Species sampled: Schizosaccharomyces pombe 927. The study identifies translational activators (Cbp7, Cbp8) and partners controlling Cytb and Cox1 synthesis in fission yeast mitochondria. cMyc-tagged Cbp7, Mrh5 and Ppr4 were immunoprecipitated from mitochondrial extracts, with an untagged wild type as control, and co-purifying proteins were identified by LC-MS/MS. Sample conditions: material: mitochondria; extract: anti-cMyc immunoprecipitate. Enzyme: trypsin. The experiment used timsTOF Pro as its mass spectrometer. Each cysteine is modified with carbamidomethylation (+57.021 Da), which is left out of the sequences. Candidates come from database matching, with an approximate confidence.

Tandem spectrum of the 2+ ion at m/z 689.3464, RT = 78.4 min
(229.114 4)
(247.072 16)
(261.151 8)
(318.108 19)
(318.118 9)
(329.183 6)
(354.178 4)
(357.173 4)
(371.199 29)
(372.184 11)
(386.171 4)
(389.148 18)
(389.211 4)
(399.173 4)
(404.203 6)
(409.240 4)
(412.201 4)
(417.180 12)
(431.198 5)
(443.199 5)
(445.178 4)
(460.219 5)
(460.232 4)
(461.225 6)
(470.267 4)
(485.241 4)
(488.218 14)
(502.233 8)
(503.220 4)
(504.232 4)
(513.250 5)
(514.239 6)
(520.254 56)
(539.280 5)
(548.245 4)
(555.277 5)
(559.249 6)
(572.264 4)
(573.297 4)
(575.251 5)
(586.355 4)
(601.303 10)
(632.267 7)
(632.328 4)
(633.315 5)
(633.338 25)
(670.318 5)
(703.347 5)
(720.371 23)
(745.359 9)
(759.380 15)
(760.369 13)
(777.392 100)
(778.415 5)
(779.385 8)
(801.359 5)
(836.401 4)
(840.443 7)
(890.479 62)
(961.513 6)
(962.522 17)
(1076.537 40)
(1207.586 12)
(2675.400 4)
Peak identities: y2 at 261.151; y3 at 389.211; y4 at 520.254; y5 at 633.338; y6 at 720.371; y7 at 777.392; y8 at 890.479; y9 at 961.513; y10 at 1076.537; y11 at 1207.586; b4 at 417.180; b5 at 488.218; b6 at 601.303; b8 at 745.359; y3-NH3 at 372.184; y4-NH3 at 503.220; y6-NH3 at 703.347; y7-H2O at 759.380; y7-NH3 at 760.369; b4-H2O at 399.173; a5 at 460.219; internal MD at 247.072; internal ALGS at 329.183; internal MDAL at 431.198
Top hit: AVMDALGSIMQNK
Confidence in the match: high
Modified residues: none
Theoretical neutral mass: 1376.6792 Da
From protein: Serine hydroxymethyltransferase, mitochondrial (shm2, Q10104)
Residues: 68-80
Taxon: Schizosaccharomyces pombe